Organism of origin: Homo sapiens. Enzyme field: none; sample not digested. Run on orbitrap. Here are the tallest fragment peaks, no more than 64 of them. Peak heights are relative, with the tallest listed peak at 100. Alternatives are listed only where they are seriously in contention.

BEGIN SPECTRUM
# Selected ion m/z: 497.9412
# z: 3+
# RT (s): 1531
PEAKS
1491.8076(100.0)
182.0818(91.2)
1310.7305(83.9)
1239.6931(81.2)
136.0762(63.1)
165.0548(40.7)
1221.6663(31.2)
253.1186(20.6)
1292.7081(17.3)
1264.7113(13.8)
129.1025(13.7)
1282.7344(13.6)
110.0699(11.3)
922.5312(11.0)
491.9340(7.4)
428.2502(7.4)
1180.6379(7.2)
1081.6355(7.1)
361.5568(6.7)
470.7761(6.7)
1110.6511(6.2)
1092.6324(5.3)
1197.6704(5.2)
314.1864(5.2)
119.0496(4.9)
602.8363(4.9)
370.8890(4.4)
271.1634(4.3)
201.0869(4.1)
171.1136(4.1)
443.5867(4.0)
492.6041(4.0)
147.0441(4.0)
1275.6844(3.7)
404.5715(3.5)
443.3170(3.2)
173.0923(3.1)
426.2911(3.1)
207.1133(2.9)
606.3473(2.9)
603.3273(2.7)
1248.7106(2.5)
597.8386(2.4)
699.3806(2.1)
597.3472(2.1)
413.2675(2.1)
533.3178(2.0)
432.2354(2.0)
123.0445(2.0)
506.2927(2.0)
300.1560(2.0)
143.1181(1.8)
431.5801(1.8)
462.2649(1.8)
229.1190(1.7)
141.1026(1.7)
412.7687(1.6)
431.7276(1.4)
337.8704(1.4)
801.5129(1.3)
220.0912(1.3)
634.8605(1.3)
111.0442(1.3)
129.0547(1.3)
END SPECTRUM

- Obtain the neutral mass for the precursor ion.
  A neutral mass of 1490.802 Da follows from (m/z − 1.00728) × 3.

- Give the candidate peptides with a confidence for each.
  RIRDRKDAVEAY, confident

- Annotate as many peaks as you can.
  1491.8076 precursor | 182.0818 y1 | 1310.7305 b11 | 1239.6931 b10 | 136.0762 Y immonium | 253.1186 y2 | 1292.7081 b11-H2O | 1282.7344 a11 | 922.5312 b7-H2O | 491.9340 precursor-H2O+++ | 470.7761 b7++ | 1110.6511 b9 | 1092.6324 b9-H2O | 271.1634 b4++ | 201.0869 internal-EA | 171.1136 internal-AV | 173.0923 internal-EA-CO | 426.2911 b3 | 506.2927 b8++ | 300.1560 internal-AVE | 143.1181 internal-AV-CO | 462.2649 b7-NH3++ | 229.1190 internal-VE

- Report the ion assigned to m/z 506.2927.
  It is b8++ at m/z 506.2927: the first 8 residues (RIRDRKDA), charge 2+.

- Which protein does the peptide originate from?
  Deubiquitinase MYSM1 (MYSM1, Q5VVJ2), residues 478 to 489.

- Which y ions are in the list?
  y1 and y2.

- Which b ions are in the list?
  b3, b4, b7, b8, b9, b10 and b11.